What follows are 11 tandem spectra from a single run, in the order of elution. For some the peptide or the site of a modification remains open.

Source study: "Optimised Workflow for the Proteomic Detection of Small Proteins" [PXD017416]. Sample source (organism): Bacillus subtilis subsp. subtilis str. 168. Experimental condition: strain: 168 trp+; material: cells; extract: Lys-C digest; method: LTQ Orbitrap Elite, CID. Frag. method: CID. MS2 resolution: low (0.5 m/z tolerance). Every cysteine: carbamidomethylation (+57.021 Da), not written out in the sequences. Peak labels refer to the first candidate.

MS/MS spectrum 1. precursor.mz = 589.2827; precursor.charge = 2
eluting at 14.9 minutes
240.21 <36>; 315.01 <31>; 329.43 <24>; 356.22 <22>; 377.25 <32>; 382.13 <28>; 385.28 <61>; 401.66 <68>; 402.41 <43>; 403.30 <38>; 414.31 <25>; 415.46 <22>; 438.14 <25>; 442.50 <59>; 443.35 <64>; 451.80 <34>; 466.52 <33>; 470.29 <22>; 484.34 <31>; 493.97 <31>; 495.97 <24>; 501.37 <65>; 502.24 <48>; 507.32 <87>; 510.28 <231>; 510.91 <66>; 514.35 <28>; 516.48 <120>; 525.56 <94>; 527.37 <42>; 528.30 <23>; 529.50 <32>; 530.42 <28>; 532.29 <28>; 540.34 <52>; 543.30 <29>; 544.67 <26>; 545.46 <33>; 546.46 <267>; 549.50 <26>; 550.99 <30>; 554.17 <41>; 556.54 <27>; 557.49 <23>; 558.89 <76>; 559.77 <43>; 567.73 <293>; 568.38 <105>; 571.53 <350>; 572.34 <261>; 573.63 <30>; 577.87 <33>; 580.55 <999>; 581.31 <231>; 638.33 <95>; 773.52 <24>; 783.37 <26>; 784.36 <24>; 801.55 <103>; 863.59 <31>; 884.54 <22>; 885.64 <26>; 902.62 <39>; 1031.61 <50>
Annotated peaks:
mz,ion
377.25,y3
540.34,y4
863.59,y7
510.28,y8++
414.31,b3
501.37,b4
638.33,b5
801.55,b6
902.62,b7
1031.61,b8
516.48,b8++
484.34,b4-NH3
783.37,b6-H2O
884.54,b7-H2O
580.55,parent-H2O++
Assignment: (carb)-DRVSHYTEK
Match probability: 0.70
Alternative assignments: none of these (0.30)

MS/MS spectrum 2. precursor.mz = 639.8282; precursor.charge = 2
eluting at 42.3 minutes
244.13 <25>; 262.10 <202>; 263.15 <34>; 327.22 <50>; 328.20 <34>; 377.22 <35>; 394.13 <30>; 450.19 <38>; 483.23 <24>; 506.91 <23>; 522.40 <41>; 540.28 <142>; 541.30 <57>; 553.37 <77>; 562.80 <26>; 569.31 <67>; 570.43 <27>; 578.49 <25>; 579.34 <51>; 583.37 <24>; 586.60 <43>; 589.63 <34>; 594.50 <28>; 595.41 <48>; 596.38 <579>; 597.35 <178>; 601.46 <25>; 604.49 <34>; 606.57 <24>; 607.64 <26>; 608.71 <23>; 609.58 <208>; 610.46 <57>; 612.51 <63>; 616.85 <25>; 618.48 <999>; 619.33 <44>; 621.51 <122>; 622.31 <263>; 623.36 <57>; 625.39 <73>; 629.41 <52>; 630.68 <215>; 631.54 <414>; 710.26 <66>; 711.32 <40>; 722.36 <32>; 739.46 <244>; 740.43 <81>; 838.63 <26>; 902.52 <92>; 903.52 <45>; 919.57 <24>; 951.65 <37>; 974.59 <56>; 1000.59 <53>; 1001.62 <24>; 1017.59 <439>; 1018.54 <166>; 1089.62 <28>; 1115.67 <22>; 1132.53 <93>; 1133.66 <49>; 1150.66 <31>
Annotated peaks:
mz,ion
262.10,y2
377.22,y3
540.28,y4
710.26,y6
328.20,b2
569.31,b4
739.46,b6
902.52,b7
1017.59,b8
1132.53,b9
244.13,y2-H2O
1089.62,y9-H2O
722.36,b6-NH3
1000.59,b8-NH3
622.31,b5-H2O or y5-NH3
630.68,parent-H2O++
570.43,b4 iso1
711.32,y6 iso1
740.43,b6 iso1
903.52,b7 iso1
1001.62,b8-NH3 iso1
1018.54,b8 iso1
1133.66,b9 iso1
Assignment: (carb)-QRIQAVYDDK
Match probability: 0.85
Alternative assignments: none of these (0.15)
Monoisotopic mass: 1277.6364 Da; Explained intensity: 39%; Cleavages seen: 6 of 9

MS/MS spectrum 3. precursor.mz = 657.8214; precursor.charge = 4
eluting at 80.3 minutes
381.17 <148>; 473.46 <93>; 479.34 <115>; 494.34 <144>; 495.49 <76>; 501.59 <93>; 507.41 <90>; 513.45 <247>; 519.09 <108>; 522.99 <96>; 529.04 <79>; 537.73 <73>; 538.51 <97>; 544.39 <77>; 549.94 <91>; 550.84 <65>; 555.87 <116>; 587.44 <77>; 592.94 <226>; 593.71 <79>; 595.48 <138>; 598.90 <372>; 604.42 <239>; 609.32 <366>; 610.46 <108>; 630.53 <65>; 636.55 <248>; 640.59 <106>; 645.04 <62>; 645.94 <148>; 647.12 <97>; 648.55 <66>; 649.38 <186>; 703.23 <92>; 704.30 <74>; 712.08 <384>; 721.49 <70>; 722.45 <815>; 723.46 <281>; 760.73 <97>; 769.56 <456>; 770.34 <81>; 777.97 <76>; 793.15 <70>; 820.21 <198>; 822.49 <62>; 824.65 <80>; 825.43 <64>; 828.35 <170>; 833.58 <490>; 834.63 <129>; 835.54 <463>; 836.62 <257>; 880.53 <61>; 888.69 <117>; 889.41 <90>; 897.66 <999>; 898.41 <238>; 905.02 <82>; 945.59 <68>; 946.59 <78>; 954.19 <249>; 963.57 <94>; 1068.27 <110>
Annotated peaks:
mz,ion
381.17,y3
494.34,y4
609.32,y5
722.45,y6
835.54,y7
963.57,y8
793.15,y13++
905.02,y15++
479.34,b8++
712.08,b12++
769.56,b13++
833.58,b14++
897.66,b15++
598.90,b15+++
954.19,b16++
1068.27,b18++
645.94,b11-H2O++
610.46,y5 iso1
723.46,y6 iso1
Assignment: (carb)-RGMMTTVHSYTNDQQILDLPHK
Match probability: 0.65
Alternative assignments: none of these (0.35)

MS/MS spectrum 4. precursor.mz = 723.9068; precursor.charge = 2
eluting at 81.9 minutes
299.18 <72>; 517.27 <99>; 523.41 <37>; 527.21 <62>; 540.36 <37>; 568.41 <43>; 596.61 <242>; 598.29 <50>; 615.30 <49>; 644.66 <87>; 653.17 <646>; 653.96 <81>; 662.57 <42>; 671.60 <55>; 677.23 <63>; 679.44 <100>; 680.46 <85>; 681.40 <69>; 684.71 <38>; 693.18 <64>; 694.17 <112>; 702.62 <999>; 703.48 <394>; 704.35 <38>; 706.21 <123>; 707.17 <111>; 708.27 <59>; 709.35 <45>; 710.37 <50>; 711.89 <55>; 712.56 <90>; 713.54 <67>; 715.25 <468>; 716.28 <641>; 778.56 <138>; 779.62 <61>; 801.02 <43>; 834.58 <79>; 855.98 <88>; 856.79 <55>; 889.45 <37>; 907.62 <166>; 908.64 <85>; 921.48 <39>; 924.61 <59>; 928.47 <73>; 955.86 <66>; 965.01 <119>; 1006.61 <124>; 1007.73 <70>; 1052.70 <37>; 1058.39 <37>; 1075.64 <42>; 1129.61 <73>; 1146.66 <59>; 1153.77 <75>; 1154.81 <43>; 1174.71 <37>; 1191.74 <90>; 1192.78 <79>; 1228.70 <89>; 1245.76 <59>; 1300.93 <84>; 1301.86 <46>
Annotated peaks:
mz,ion
679.44,y5
778.56,y6
907.62,y7
1006.61,y8
1191.74,y10
596.61,y10++
653.17,y11++
540.36,b5
924.61,b8
1052.70,b9
1153.77,b10
1300.93,b11
1174.71,y10-NH3
715.25,parent-H2O++
779.62,y6 iso1
908.64,y7 iso1
1007.73,y8 iso1
1154.81,b10 iso1
1192.78,y10 iso1
1301.86,b11 iso1
Assignment: (carb)-VIGQVEVRQTFK
Match probability: 0.80
Alternative assignments: none of these (0.20)

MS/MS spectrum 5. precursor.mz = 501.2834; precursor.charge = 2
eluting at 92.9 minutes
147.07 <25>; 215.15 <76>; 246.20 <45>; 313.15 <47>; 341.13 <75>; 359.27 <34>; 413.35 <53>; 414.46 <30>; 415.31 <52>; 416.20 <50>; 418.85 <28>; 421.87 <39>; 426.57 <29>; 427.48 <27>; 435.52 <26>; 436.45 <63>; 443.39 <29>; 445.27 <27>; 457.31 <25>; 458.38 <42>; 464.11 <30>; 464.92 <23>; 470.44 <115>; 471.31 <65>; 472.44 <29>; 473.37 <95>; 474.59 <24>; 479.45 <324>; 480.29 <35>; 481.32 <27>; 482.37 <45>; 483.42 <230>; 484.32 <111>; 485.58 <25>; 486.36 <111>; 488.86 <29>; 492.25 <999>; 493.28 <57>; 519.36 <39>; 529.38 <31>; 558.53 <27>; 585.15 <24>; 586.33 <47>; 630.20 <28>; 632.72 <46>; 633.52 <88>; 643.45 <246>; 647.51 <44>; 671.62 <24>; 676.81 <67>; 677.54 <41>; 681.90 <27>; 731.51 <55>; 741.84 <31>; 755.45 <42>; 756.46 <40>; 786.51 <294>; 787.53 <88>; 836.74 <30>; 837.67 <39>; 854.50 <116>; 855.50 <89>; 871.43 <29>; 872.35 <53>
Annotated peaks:
mz,ion
147.07,y1
473.37,y4
586.33,y5
643.45,y6
529.38,b5
855.50,b8
341.13,b3-H2O
492.25,parent-H2O++
Assignment: (carb)-DSIGINIVK
Match probability: 0.85
Alternative assignments: none of these (0.15)
Monoisotopic mass: 1000.5553 Da; Explained intensity: 33%; Cleavages seen: 4 of 8

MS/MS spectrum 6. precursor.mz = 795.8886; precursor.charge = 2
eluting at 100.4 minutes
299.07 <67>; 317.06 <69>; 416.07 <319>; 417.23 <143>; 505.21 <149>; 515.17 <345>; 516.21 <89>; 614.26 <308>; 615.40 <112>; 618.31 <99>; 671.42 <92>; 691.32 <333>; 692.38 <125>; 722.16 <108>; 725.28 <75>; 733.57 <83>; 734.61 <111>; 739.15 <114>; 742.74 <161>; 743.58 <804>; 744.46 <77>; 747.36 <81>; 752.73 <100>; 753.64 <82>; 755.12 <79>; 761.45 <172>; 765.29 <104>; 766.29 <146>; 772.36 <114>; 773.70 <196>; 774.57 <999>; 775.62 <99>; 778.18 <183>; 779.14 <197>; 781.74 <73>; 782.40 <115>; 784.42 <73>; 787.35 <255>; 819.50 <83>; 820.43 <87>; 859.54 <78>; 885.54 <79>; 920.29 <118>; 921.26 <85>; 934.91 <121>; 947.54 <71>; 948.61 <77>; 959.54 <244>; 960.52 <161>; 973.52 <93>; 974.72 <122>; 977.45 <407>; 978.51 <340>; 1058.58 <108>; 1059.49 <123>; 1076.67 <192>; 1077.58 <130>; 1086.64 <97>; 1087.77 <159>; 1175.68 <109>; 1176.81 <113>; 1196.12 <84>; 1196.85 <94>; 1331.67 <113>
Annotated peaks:
mz,ion
505.21,y5
691.32,y6
819.50,y7
920.29,y8
977.45,y9
1076.67,y10
1175.68,y11
317.06,b3
416.07,b4
515.17,b5
614.26,b6
671.42,b7
772.36,b8
1086.64,b10
1059.49,y10-NH3
299.07,b3-H2O
1058.58,a10 or y10-H2O
516.21,b5 iso1
615.40,b6 iso1
692.38,y6 iso1
921.26,y8 iso1
1077.58,y10 iso1
Assignment: (carb)-SSVVVVGTQWGDEGK
Match probability: 0.85
Alternative assignments: none of these (0.15)
Monoisotopic mass: 1589.7686 Da; Explained intensity: 35%; Cleavages seen: 8 of 14

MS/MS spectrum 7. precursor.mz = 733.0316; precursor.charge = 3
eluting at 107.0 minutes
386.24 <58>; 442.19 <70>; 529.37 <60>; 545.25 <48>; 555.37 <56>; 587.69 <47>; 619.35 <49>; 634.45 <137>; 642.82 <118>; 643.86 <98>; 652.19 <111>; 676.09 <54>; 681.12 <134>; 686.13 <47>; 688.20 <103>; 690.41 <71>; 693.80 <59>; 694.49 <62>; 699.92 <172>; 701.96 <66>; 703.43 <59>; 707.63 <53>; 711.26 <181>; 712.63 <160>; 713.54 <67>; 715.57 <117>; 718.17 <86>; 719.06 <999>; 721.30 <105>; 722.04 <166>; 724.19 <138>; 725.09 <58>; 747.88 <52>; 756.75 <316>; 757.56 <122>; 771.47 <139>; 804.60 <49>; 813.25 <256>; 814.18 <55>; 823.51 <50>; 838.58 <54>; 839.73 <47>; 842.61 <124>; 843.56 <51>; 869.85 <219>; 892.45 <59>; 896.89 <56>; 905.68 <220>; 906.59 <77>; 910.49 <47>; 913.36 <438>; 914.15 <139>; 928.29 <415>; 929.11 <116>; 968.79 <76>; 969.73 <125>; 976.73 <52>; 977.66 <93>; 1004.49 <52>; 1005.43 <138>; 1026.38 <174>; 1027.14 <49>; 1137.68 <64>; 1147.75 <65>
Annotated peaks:
mz,ion
634.45,y5
771.47,y6
842.61,y7
688.20,y12++
756.75,y13++
813.25,y14++
869.85,y15++
681.12,y18+++
699.92,y19+++
823.51,b8
910.49,b9
1137.68,b11
642.82,b12++
905.68,b17++
969.73,b18++
1026.38,b19++
442.19,b5-H2O
555.37,b6-H2O
892.45,b9-H2O
913.36,y16++ or y8
843.56,y7 iso1
Assignment: (carb)-GGSQSLIHSLNFAAHMDQLK
Match probability: 0.75
Alternative assignments: none of these (0.25)

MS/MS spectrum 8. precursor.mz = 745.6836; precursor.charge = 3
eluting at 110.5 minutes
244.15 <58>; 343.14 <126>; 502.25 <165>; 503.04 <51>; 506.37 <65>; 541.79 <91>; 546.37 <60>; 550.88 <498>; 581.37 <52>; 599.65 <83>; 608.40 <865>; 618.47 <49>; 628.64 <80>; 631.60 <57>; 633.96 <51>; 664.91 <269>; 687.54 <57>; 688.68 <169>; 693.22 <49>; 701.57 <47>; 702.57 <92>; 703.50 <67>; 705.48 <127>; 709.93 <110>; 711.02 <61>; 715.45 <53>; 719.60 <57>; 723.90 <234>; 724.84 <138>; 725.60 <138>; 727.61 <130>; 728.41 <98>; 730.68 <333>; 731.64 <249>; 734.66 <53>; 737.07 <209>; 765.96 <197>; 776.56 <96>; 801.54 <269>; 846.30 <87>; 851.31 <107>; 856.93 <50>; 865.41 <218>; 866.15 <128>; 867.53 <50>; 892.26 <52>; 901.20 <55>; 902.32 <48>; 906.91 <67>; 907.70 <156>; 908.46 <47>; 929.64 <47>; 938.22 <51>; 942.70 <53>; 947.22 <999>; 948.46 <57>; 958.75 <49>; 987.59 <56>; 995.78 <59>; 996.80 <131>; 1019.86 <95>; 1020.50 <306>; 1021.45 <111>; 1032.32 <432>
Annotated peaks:
mz,ion
502.25,y9++
550.88,y10++
608.40,y11++
730.68,y13++
765.96,y14++
801.54,y15++
865.41,y16++
947.22,y17++
996.80,y18++
1032.32,y19++
688.68,y19+++
244.15,b2
343.14,b3
506.37,b4
705.48,b6
776.56,b7
1020.50,b9
541.79,y10-H2O++
664.91,y12++ or y18+++
1021.45,b9 iso1
Assignment: (carb)-EAVYQAAMLDPHTSAELSMK
Match probability: 0.90
Monoisotopic mass: 2234.0348 Da; Explained intensity: 60%; Cleavages seen: 10 of 19

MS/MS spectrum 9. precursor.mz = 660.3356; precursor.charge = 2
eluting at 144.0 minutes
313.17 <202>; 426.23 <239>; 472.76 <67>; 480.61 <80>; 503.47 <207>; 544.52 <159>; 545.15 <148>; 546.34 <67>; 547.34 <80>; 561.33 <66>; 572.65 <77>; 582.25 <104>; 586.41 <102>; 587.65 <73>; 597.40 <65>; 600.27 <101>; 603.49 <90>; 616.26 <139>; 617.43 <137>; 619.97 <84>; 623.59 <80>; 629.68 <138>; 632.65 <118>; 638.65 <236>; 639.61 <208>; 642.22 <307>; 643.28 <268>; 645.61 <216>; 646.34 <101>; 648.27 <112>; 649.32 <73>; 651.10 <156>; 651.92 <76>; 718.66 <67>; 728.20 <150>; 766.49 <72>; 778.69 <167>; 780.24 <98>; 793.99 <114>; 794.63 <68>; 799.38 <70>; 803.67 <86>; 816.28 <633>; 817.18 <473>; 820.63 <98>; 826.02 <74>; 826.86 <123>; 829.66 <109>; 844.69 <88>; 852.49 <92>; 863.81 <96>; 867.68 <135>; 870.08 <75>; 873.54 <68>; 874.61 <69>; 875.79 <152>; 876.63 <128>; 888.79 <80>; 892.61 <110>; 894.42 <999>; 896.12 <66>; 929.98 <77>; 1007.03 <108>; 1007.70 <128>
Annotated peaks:
mz,ion
894.42,y7
313.17,b3
426.23,b4
Assignment: (carb)-GLVIPDDSFWK
Match probability: 0.25
Alternative assignments: none of these (0.75)

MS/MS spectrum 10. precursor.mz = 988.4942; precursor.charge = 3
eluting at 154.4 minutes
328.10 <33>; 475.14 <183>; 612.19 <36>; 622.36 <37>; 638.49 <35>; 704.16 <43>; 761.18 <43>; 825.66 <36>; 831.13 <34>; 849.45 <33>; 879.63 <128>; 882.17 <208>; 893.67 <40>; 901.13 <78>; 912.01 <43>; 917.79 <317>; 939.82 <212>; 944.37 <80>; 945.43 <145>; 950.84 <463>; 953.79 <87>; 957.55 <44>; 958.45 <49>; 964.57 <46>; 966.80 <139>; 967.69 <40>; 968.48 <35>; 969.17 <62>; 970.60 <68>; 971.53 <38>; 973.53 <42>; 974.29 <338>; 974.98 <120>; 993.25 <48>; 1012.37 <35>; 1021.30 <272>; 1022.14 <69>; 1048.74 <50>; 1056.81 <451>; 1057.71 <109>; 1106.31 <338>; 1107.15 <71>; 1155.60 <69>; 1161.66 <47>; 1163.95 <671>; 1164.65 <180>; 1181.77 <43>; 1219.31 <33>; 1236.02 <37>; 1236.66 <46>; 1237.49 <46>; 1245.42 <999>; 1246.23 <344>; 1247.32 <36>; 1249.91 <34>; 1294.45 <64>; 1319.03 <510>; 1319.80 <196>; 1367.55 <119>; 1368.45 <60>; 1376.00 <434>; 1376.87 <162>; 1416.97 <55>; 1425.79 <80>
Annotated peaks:
mz,ion
704.16,y12++
761.18,y13++
825.66,y14++
882.17,y15++
1056.81,y18++
1106.31,y19++
1163.95,y20++
1245.42,y21++
1319.03,y22++
879.63,y22+++
1376.00,y23++
917.79,y23+++
950.84,y24+++
328.10,b3
475.14,b4
638.49,b5
939.82,y16++ or b24+++
1021.30,y17++ or b18++
Assignment: (carb)-AVNFYDVAYDLENALRGSEEFTRLK
Match probability: 0.85
Alternative assignments: none of these (0.15)
Monoisotopic mass: 2962.4461 Da; Explained intensity: 59%; Cleavages seen: 11 of 24

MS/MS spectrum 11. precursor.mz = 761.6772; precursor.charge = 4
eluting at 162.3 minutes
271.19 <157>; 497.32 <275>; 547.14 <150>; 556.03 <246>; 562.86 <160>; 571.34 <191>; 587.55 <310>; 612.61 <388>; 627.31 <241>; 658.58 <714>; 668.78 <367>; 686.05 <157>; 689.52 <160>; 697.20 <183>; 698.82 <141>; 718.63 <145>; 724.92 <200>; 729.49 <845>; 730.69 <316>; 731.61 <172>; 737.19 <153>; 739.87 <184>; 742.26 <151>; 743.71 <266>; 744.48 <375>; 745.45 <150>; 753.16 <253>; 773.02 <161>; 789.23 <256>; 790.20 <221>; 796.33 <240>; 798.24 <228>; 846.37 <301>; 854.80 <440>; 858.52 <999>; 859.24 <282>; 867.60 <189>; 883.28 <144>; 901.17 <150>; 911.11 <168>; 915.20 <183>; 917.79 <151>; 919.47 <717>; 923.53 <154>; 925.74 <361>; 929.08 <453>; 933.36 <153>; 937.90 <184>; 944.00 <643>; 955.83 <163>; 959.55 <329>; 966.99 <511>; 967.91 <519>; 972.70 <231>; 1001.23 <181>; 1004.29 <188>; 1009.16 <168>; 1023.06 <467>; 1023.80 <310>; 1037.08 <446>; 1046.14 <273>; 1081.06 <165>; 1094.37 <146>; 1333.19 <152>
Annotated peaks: nothing assigned
Assignment: no reliable match